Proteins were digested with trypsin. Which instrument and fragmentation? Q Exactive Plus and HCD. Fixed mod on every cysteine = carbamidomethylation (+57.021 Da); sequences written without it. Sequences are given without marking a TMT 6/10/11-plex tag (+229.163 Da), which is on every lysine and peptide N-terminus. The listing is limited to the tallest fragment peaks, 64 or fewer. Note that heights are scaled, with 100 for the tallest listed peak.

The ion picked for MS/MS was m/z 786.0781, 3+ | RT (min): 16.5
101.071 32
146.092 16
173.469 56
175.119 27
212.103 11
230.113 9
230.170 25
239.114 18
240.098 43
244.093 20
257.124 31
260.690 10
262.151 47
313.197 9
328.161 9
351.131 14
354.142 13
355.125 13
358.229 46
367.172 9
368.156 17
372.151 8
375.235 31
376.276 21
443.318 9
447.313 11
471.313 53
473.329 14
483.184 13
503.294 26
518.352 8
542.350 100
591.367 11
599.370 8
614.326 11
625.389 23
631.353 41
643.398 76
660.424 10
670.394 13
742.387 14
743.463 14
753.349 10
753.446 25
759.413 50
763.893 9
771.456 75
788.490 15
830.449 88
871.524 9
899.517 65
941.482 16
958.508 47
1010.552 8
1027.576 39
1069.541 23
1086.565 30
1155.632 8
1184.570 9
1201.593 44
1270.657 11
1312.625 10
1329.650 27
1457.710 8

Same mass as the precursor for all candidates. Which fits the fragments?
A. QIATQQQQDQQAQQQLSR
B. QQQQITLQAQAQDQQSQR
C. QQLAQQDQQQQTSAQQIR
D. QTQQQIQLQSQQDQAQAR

A, i.e. QIATQQQQDQQAQQQLSR. Matching b and y ions: 21 for A, 2 for B, 3 for C and 2 for D.

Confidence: 99%
Matched peaks: 175.119 -> y1 | 262.151 -> y2 | 375.235 -> y3 | 503.294 -> y4 | 631.353 -> y5 | 759.413 -> y6 | 830.449 -> y7 | 958.508 -> y8 | 1086.565 -> y9 | 1201.593 -> y10 | 1329.650 -> y11 | 1457.710 -> y12 | 358.229 -> b1 | 471.313 -> b2 | 542.350 -> b3 | 643.398 -> b4 | 771.456 -> b5 | 899.517 -> b6 | 1027.576 -> b7 | 1155.632 -> b8 | 1270.657 -> b9 | 614.326 -> y5-NH3 | 742.387 -> y6-NH3 | 941.482 -> y8-NH3 | 1069.541 -> y9-NH3 | 1184.570 -> y10-NH3 | 1312.625 -> y11-NH3 | 625.389 -> b4-H2O | 753.446 -> b5-H2O | 1010.552 -> b7-NH3 | 443.318 -> a2 | 743.463 -> a5 | 871.524 -> a6 | 212.103 -> TQ-H2O internal | 230.113 -> TQ internal | 244.093 -> QD internal | 257.124 -> QQ internal | 328.161 -> QQA internal | 372.151 -> QQD internal | 101.071 -> Q immonium | 230.170 -> cleaved tag